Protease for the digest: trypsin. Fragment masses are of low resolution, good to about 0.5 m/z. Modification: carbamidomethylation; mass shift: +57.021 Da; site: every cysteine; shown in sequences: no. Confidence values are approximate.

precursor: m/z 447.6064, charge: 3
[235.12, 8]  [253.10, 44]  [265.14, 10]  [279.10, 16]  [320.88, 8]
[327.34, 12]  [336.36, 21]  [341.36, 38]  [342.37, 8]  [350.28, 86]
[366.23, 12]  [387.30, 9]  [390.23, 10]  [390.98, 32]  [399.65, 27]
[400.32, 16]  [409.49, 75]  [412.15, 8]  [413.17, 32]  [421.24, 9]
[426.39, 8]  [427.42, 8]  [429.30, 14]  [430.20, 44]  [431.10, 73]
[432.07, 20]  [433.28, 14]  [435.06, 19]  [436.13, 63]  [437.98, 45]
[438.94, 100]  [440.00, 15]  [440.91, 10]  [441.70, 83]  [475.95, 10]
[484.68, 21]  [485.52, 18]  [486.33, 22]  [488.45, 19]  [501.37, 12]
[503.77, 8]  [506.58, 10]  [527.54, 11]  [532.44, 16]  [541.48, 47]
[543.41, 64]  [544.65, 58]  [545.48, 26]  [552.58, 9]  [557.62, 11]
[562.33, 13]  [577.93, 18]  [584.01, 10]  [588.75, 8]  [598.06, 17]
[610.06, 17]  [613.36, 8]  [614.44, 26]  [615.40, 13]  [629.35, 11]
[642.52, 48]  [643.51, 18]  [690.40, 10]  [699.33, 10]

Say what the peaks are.
430.20 [y4], 543.41 [y5], 642.52 [y6], 390.23 [y7^2], 438.94 [y8^2], 488.45 [y9^2], 613.36 [y11^2], 409.49 [y11^3], 253.10 [b2], 366.23 [b3], 562.33 [b5], 699.33 [b6], 350.28 [b6^2], 484.68 [b9^2], 541.48 [b10^2], 598.06 [b11^2], 235.12 [b2-H2O], 588.75 [b11-H2O^2], 441.70 [precursor-H2O^3], 643.51 [y6+i]

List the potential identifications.
DHLVPHVLGLIK
Probability correct: 99%
Next best: -

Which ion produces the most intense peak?
The signal at m/z 438.94 is annotated y8^2: the last 8 residues (PHVLGLIK), charge 2+.